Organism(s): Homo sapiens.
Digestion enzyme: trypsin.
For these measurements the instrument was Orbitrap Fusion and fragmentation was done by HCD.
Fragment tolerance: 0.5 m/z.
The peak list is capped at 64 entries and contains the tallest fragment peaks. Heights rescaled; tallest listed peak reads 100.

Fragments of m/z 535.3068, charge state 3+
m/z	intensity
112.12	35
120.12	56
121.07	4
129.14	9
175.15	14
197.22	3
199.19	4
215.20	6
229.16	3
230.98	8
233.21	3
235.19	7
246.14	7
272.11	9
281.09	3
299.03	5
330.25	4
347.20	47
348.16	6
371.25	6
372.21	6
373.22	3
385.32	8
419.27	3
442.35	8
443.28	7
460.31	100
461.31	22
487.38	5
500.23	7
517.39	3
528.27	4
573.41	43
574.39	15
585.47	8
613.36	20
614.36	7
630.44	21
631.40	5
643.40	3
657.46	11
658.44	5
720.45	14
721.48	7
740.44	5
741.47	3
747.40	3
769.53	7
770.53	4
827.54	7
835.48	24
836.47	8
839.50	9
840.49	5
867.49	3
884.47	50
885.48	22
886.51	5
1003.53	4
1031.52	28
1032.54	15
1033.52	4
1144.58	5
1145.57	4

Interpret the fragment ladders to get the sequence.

The precursor sits at m/z 535.3068 with charge 3+, so the neutral mass is 1602.899 Da.

The y series goes from the C-terminus, and its starting value is water plus a proton (19.018):
y1 175.15: +156.13 = R
y2 246.14: +70.99 = A
y3 347.20: +101.06 = T
y4 460.31: +113.11 = L/I
y5 573.41: +113.10 = L/I
y6 720.45: +147.04 = F
y7 835.48: +115.03 = D
Gap between the last y ion and the whole peptide (MH+): 768.43 = a stretch that the mass alone does not identify

Start at 1.007 (a proton) and follow the b series from the N-terminus:
b? 371.25: +370.24 = a stretch that the mass alone does not identify
b? 500.23: +128.98 = E
b? 613.36: +113.13 = L/I
b? 769.53: +156.17 = possibly R, or G + V
b? 884.47: +114.94 = D
b? 1031.52: +147.05 = F
b? 1144.58: +113.06 = L/I

What the steps support is [gap 370.24]EL[gap 156.17]DFLLTAR; they leave the rest open. Mass does not tell L from I, so L stands for either.

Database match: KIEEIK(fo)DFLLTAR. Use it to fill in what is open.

Gap 370.24 -> KIE (370.222)
Gap 156.17 -> K(fo) (156.090)
Calculated mass 1602.898 Da; observed 1602.899 Da.

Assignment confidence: 90%
Fragment assignments: 175.15 y1, 246.14 y2, 347.20 y3, 460.31 y4, 573.41 y5, 720.45 y6, 835.48 y7, 371.25 b3, 500.23 b4, 613.36 b5, 769.53 b6, 385.32 b6^2, 884.47 b7, 1031.52 b8, 1144.58 b9, 229.16 y2-17, 330.25 y3-17, 442.35 y4-18, 867.49 b7-17, 120.12 F immonium, 461.31 y4 13C, 574.39 y5 13C, 614.36 b5 13C, 721.48 y6 13C, 836.47 y7 13C, 885.48 b7 13C, 1032.54 b8 13C, 1145.57 b9 13C